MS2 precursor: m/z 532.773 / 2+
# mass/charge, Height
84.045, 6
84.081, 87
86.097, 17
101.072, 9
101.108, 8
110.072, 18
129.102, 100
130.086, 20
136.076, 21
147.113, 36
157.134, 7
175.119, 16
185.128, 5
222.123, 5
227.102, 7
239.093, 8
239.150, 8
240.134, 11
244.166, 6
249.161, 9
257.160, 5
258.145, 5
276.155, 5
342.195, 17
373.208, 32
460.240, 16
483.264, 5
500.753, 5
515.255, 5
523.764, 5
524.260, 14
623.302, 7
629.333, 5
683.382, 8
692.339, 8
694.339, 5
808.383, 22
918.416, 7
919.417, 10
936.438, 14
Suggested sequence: KQNAYSPEK (confidence 0.99)
Mods: none
Calculated mass: 1063.5298 Da
Bond coverage: 8 of 8
Protein: Stress-induced-phosphoprotein 1/ putative TPR repeat family protein (QR46_0123, A0A132P0E7)
Location: 368-376
Species: Giardia duodenalis
Precursor neutral mass: 1063.531 Da
Ions assigned: [(147.113, "y1 +K"), (276.155, "y2 +E"), (373.208, "y3 +P"), (460.240, "y4 +S"), (623.302, "y5 +Y"), (694.339, "y6 +A"), (808.383, "y7 +N"), (936.438, "y8 +Q"), (257.160, "b2 +KQ"), (692.339, "b6"), (129.102, "y1-H2O"), (130.086, "y1-NH3"), (258.145, "y2-H2O"), (919.417, "y8-NH3"), (239.150, "b2-H2O"), (240.134, "b2-NH3"), (101.108, "a1"), (523.764, "p-H2O²⁺"), (524.260, "p-NH3²⁺"), (227.102, "int(PE)"), (84.045, "Imm-E-H2O"), (84.081, "Imm-K-NH3"), (101.072, "Imm-Q"), (136.076, "Imm-Y")]

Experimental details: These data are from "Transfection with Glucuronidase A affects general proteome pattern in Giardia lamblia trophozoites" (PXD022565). The sample was prepared from Giardia duodenalis assemblage B. Sample conditions: strain: WBC6; material: trophozoites; genotype: wild type (untransfected); medium: modified TYI-S-33. The peptides come from proteins digested with trypsin. For these measurements the instrument was Q Exactive HF and fragmentation was done by HCD.